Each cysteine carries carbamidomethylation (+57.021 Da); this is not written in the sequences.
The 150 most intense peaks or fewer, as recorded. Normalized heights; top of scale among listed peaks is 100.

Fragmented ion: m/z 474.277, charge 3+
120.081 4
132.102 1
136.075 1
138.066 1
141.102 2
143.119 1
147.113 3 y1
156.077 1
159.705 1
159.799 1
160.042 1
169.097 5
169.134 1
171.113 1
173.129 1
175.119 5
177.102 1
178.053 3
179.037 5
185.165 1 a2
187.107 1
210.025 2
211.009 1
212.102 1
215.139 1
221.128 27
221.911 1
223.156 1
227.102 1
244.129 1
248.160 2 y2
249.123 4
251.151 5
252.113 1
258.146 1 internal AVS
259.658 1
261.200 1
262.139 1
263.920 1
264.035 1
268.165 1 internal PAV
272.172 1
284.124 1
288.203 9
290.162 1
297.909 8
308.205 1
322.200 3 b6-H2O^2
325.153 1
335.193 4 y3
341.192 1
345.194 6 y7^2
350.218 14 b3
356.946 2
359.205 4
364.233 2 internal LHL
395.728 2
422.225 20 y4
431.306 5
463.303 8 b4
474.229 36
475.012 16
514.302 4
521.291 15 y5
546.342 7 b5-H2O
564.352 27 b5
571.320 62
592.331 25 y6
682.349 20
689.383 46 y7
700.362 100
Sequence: VLHLTPAPAVSSTK, 0.99
Monoisotopic mass: 1419.8086 Da; Backbone bonds with an ion: 10 of 13; Protein match: Perilipin-1 (PLIN1, O60240); Taxon: Homo sapiens

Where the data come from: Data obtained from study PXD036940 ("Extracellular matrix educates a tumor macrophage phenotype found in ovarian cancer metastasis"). Sampled organism(s): Homo sapiens. The study asks whether the tumor extracellular matrix directly educates tumor-associated macrophage phenotypes in ovarian cancer omental metastasis. Patient metastatic tissues were decellularized, and their ECM composition was profiled by ECM-focused proteomics; these profiles were grouped into ECM composition groups and related to disease score and immune cell counts. Monocytes were then cultured on the decellularized tissues. Cleavage enzyme: trypsin. For these measurements the instrument was Q Exactive.